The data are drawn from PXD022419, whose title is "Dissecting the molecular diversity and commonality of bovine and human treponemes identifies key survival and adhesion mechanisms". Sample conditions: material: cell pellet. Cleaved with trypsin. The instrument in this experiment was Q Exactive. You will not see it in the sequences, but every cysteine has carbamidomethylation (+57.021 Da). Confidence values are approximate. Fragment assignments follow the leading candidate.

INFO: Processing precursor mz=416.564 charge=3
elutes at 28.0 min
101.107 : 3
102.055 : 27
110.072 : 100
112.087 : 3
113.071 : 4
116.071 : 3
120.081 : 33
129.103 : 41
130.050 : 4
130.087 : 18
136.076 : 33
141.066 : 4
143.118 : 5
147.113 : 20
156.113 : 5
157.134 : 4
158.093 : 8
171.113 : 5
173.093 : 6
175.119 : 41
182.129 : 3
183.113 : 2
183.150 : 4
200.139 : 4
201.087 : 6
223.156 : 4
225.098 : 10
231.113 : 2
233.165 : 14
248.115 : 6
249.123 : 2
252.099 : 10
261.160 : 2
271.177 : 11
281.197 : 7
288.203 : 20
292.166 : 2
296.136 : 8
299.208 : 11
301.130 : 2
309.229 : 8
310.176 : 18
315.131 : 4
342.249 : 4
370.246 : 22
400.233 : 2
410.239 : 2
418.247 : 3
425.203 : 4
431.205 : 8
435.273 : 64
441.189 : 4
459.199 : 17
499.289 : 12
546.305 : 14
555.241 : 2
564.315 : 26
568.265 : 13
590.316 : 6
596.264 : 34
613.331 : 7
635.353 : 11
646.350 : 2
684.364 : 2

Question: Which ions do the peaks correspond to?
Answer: y(1) +R at 175.119 | y(2) +I at 288.203 | y(3) +F at 435.273 | y(4) +E at 564.315 | y(5) +A at 635.353 | b(2) +KA at 200.139 | b(3) +V at 299.208 | b(4) +A at 370.246 | b(5) +E at 499.289 | b(6) +N at 613.331 | b(7) +A at 684.364 | y(1)-NH3 at 158.093 | y(2)-NH3 at 271.177 | y(3)-NH3 at 418.247 | y(4)-H2O at 546.305 | y(7)-NH3²⁺ at 431.205 | b(2)-H2O at 182.129 | b(2)-NH3 at 183.113 | b(3)-H2O at 281.197 | a(1) at 101.107 | a(4) at 342.249 | int(AEN) at 315.131 | imm(E) at 102.055 | imm(R-NH3) at 112.087 | imm(F) at 120.081

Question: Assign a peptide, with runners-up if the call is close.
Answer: KAVAENAEFIR
Reliability: firm

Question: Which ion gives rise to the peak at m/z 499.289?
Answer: What appears at m/z 499.289 is b(5), namely the first 5 residues (KAVAE), charge 1+.

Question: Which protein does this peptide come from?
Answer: Selenium metabolism protein SsnA (HMPREF9195_02063, A0AA87NQC9, Treponema medium), residues 170 to 180.